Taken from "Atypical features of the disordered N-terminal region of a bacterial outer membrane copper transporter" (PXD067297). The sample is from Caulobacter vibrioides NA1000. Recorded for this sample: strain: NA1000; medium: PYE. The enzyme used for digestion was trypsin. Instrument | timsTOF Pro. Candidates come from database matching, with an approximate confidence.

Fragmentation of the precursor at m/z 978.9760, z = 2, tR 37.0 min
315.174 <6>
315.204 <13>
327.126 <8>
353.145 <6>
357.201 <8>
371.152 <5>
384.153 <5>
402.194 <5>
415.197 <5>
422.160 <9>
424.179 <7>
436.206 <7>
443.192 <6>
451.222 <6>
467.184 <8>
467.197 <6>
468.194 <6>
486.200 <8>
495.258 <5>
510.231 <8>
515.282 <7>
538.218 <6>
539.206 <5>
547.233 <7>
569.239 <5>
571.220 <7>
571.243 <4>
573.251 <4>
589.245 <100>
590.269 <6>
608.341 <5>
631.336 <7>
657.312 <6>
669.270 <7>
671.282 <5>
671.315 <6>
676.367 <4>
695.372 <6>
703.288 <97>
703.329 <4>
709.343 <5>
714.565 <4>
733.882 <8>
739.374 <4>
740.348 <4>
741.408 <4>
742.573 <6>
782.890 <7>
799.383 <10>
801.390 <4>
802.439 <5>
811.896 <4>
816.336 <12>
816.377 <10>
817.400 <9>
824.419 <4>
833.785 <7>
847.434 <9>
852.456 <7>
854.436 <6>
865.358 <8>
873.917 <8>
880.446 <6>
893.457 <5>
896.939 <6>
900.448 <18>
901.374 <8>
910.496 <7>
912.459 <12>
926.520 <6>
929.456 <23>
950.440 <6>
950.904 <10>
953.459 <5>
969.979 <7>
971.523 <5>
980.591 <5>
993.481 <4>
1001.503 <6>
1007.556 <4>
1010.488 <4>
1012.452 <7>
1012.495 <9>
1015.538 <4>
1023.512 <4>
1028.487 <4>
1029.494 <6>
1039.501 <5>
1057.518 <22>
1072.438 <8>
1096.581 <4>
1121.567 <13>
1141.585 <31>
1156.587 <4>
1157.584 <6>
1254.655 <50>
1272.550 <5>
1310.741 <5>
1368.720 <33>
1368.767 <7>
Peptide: TGAITADGNVQLINPDGTAE
How sure: 90%
Other candidates: none in contention
Elemental formula: C81H133N23O33 | Monoisotopic mass: 1955.9436 Da | Intensity explained: 45% | Backbone bonds with an ion: 7 of 19 | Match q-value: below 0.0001 | Protein: LPS-assembly protein LptD (lptD, A0A0H3CA88) | Location: 111-130 | Termini: one end was not made by the enzyme
Annotation: 384.153 = int NPDG; 515.282 = b6; 571.243 = y6-H2O; 589.245 = y6; 703.288 = y7; 816.377 = y8; 900.448 = b10; 929.456 = y9; 969.979 = precursor-H2O++; 1010.488 = b11-H2O; 1028.487 = b11; 1039.501 = y10-H2O; 1057.518 = y10; 1141.585 = b12; 1156.587 = y11; 1157.584 = y11 isotope; 1254.655 = b13; 1368.720 = b14